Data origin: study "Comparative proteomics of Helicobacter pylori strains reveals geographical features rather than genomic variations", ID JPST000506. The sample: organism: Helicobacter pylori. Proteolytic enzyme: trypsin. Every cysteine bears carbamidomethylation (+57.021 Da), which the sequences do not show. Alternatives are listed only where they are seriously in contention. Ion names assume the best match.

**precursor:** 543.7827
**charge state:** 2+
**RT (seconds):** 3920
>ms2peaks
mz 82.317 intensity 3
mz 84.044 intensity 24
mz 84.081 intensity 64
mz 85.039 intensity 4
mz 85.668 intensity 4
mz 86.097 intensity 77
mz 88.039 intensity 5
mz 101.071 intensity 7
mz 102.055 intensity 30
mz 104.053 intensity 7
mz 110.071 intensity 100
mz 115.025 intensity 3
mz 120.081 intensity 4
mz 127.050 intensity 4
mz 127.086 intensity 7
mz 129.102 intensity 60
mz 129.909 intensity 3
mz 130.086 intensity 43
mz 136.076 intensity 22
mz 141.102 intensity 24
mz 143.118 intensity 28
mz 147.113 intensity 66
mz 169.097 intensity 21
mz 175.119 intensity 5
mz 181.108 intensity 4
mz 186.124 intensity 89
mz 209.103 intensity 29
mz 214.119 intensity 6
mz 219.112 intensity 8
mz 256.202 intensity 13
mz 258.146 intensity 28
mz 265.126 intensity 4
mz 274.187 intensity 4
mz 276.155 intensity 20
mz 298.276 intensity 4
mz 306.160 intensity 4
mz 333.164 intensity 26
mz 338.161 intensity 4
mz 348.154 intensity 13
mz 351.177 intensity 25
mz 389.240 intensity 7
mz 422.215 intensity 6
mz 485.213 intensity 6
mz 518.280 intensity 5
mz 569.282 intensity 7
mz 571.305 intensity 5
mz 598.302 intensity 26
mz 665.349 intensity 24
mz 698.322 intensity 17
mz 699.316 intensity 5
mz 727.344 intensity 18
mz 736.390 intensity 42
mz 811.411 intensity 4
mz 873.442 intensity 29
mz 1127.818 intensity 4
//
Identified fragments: 147.113: y(1); 276.155: y(2); 389.240: y(3); 518.280: y(4); 665.349: y(5); 736.390: y(6); 873.442: y(7); 214.119: b(2); 351.177: b(3); 422.215: b(4); 569.282: b(5); 698.322: b(6); 811.411: b(7); 129.102: y(1)-H2O; 130.086: y(1)-NH3; 258.146: y(2)-H2O; 333.164: b(3)-H2O; 186.124: a(2); 181.108: internal HA-CO; 209.103: internal HA; 219.112: internal AF; 348.154: internal AFE; 485.213: internal HAFE; 84.044: immonium E-H2O; 84.081: immonium K-NH3; 86.097: immonium L/I; 102.055: immonium E; 110.071: immonium H; 120.081: immonium F
Proposed peptide: NVHAFEIEK 99%
PTMs: none
Precursor mass error: +0.3 ppm
Cleavages seen: 7 of 8
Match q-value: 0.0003
Observed mass: 1085.551 Da